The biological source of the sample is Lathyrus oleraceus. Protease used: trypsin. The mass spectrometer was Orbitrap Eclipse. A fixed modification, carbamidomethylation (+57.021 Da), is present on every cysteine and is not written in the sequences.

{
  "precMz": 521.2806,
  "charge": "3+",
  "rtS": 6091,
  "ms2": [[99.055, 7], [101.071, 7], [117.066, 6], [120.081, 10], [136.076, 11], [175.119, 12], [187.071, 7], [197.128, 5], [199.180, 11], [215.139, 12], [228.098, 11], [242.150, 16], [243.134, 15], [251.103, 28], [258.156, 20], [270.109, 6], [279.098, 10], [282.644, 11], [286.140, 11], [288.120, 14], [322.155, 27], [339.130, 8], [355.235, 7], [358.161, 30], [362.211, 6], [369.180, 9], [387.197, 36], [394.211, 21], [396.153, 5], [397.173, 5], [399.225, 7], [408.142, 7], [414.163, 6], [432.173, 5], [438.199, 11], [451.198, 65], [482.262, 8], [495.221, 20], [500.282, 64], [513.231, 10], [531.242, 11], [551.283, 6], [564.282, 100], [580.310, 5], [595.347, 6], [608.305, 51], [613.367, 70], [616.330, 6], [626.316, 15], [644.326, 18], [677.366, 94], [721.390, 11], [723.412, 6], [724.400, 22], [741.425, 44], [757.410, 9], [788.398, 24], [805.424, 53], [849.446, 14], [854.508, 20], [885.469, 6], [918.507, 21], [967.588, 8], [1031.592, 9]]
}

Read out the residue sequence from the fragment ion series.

The uncharged mass of the precursor at m/z 521.2806 (3+) is 1560.820 Da.

Stepping through the y ions from the C-terminus, beginning from water plus a proton (19.018):
y1 175.119: +156.101 = R
y2 322.155: +147.036 = M(+15.99)
y3 451.198: +129.043 = E
y4 564.282: +113.084 = L/I
y5 677.366: +113.084 = L/I
y6 805.424: +128.058 = Q
y7 918.507: +113.083 = L/I
y8 1031.592: +113.085 = L/I
Mass difference, last y ion to MH+: 530.24 = a stretch of undetermined residues

Reading from the N-terminal end, the b series starts at a proton (1.007):
b ion 432.173: +431.166 = a stretch of undetermined residues
b ion 531.242: +99.069 = V
b ion 644.326: +113.084 = L/I
b ion 757.410: +113.084 = L/I
b ion 885.469: +128.059 = Q

These steps get as far as [gap 431.166]VLLQLLEM[+15.9949]R, leaving the gaps open. Read L as L or I.

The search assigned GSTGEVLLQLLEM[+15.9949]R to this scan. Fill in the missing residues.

- GSTGE: calculated 431.165, observed 431.166
The peptide's calculated mass is 1560.818 Da.

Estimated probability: 99%
Labelled peaks: 564.282 is y4, 677.366 is y5, 613.367 is y5-CH4SO, 451.198 is y3, 500.282 is y4-CH4SO, 805.424 is y6, 741.425 is y6-CH4SO, 387.197 is y3-CH4SO, 322.155 is y2, 788.398 is y6-NH3, 394.211 is y6-H2O^2, 918.507 is y7, 854.508 is y7-CH4SO, 258.156 is y2-CH4SO, 644.326 is b7, 242.150 is int LQ, 243.134 is int LE, 626.316 is b7-H2O, 288.120 is int TGE, 175.119 is y1, 215.139 is int LE-CO, 531.242 is b6, 228.098 is b3-H2O, 286.140 is int GEV, 282.644 is y4^2, 513.231 is b6-H2O, 1031.592 is y8, 757.410 is b8, 355.235 is int LLQ, 399.225 is int GEVL, 187.071 is int GE, 101.071 is Q immonium, 414.163 is b5-H2O, 270.109 is int TGE-H2O, 117.066 is a2, 885.469 is b9, 616.330 is a7, 432.173 is b5